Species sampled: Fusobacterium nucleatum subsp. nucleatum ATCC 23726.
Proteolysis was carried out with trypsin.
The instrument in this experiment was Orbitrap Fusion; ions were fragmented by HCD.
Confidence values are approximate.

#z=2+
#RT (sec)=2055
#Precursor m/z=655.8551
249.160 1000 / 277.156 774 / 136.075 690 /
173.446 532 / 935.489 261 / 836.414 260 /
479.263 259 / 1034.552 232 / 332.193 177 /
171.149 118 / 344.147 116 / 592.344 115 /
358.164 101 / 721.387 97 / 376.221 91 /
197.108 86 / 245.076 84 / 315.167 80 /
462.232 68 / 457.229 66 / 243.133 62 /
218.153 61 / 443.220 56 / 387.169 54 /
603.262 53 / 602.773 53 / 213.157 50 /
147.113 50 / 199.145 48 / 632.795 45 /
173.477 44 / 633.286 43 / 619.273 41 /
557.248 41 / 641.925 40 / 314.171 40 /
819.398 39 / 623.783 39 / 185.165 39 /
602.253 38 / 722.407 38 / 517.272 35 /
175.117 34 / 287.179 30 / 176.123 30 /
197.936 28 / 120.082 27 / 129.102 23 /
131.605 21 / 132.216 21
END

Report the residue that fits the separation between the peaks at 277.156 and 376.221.
Gap 99.065: valine (V), residue mass 99.068.

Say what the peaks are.
y1 +K	147.113
y2 +A	218.153
y3 +N	332.193
y4 +F	479.263
y5 +I	592.344
y6 +E	721.387
y7 +D	836.414
y8 +V	935.489
y9 +V	1034.552
b2 +YL	277.156
b3 +V	376.221
y1-H2O	129.102
y3-NH3	315.167
y4-NH3	462.232
y7-NH3	819.398
a2	249.160
int. VV-CO	171.149
int. VV	199.145
int. EI	243.133
int. DE	245.076
int. VVD	314.171
int. VDE	344.147
int. DEI	358.164
int. VDEI	457.229
imm F	120.082
imm Y	136.075

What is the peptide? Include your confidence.
#1 YLVVDEIFNAK (0.99)

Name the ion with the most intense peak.
The ion observed at m/z 249.160 is a2. It represents the first 2 residues (YL), charge 1+, minus CO.

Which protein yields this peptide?
Autotransporter domain-containing protein (C7Y58_02630, A0ABN5J2N5), residues 2256 to 2266 (shared; other genes: 5).

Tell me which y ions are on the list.
y1, y2, y3, y4, y5, y6, y7, y8 and y9.